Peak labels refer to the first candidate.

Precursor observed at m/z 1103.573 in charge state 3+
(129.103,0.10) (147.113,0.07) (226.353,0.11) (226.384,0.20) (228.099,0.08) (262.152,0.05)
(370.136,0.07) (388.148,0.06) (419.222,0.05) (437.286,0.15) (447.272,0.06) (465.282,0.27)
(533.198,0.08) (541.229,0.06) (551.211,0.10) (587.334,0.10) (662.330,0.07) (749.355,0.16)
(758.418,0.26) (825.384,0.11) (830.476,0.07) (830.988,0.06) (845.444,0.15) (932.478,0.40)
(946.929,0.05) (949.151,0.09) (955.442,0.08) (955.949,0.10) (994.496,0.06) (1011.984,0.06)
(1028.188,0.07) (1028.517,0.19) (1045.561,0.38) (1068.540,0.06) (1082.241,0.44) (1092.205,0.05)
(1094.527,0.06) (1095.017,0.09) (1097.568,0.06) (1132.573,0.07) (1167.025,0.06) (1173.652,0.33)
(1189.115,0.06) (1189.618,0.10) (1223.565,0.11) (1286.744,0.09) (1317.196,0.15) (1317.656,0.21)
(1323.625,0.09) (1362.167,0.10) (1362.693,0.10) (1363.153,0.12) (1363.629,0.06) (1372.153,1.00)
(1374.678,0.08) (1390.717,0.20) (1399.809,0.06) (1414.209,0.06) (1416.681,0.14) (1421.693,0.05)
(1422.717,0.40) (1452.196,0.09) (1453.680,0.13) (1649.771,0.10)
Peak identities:
262.15 → y2
758.42 → y7
845.44 → y8
932.48 → y9
1045.56 → y10
1173.65 → y11
587.33 → y11^2
1286.74 → y12
1399.81 → y13
830.48 → y15^2
1422.72 → y26^2
994.50 → y27^3
1028.19 → y28^3
465.28 → b4
1649.77 → b15
825.38 → b15^2
955.44 → b17^2
1011.98 → b18^2
1068.54 → b19^2
1132.57 → b20^2
1189.12 → b21^2
1390.72 → y26-CH4SO^2
1414.21 → y26-NH3^2
447.27 → b4-H2O
946.93 → b17-NH3^2
437.29 → a4
1082.24 → p-CH4SO^3
1097.57 → p-H2O^3
370.14 → internal-NGN(-nh3)T
955.95 → b17^2 iso1
1028.52 → y28^3 iso1
1189.62 → b21^2 iso1
Peptide: IITHPNFNGN(-nh3)TLDNDIM(ox)LIKLSSPATLNSR
How sure: less likely, 15%
Alternative assignments: IITHPNFNGNTLDN(-nh3)DIM(ox)LIKLSSPATLNSR - less likely, 10%; IITHPN(-nh3)FNGNTLDNDIM(ox)LIKLSSPATLNSR - less likely, 5%; IITHPNFN(-nh3)GNTLDNDIM(ox)LIKLSSPATLNSR - less likely, 5%; other - more likely than not, 65%

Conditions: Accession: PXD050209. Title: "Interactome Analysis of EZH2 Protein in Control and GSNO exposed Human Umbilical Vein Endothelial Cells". The material is from Homo sapiens. Conditions of this sample: strain: HUVEC; material: endothelial cell lysate; extract: EZH2 immunoprecipitate. The digestion used trypsin. These are HCD spectra acquired on Orbitrap Exploris 240.